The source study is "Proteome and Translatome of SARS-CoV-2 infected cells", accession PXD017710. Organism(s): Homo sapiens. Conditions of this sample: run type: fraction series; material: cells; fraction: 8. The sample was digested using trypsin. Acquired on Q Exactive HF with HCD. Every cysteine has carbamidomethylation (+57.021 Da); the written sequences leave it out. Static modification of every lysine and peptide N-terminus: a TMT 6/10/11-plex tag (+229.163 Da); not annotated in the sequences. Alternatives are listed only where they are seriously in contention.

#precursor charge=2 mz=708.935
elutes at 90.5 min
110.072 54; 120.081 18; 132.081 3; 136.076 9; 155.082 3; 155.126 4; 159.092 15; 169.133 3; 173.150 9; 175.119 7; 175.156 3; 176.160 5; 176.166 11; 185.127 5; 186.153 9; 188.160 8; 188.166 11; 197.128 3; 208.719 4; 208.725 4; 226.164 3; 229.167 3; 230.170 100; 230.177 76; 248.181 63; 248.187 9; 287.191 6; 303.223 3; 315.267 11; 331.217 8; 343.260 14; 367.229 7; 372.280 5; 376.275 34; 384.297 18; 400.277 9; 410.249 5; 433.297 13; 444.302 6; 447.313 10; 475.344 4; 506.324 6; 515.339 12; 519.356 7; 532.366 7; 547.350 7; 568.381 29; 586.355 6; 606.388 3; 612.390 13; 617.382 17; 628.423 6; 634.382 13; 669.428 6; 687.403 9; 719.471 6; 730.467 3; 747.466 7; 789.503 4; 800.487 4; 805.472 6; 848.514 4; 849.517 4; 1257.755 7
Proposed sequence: GLWTLPSGK
Match probability: 0.99
Not ruled out: -
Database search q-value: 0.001
Neutral mass: 1415.855 Da
Order taken from the database: P6-S7
Annotation:
159.092	W immonium
230.170	cleaved tag
287.191	b1
372.280	a2
376.275	y1
400.277	b2
433.297	y2
586.355	b3
617.382	y4
687.403	b4
730.467	y5
800.487	b5